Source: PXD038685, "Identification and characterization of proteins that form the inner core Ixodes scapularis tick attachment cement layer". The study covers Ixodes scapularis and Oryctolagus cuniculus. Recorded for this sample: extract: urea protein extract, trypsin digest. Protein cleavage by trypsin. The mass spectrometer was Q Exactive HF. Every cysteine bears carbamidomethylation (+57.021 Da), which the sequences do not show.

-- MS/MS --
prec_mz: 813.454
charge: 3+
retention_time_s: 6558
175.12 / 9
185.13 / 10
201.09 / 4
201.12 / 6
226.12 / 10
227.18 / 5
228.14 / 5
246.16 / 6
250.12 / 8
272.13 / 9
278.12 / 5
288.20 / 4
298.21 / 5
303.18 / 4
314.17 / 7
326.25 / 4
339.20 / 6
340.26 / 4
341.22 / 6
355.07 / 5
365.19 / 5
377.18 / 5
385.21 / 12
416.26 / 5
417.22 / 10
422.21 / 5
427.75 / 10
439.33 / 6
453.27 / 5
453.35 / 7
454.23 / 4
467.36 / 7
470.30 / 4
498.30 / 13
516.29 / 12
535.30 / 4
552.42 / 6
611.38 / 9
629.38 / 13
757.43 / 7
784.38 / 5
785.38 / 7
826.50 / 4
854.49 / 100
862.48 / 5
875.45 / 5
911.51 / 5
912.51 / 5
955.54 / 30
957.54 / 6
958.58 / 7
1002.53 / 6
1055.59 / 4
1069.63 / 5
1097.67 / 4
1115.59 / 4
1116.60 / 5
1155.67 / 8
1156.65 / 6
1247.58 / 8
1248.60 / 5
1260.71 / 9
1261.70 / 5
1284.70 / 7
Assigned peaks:
175.12	y1
303.18	y3
417.22	y4
516.29	y5
629.38	y6
757.43	y7
854.49	y8
427.75	y8++
955.54	y9
1155.67	y11
1284.70	y12
185.13	b2
314.17	b3
385.21	b4
498.30	b5
611.38	b6
1055.59	b11
470.30	a5
201.09	internal-AE
201.12	internal-LS
226.12	internal-PQ
227.18	internal-LL
228.14	internal-QV
272.13	internal-AEA
298.21	internal-ALL
339.20	internal-PQL
341.22	internal-QLV
Best hit: LAEALLSSAAQVESLTPQLVNAGR
Assignment confidence: confident, 99%
Modified residues: none; Formula: C105H180N30O36; Matched intensity: 62%; Order not fixed by the main ion series: L1-A2, S7-Q11, S14-L15, A22-G23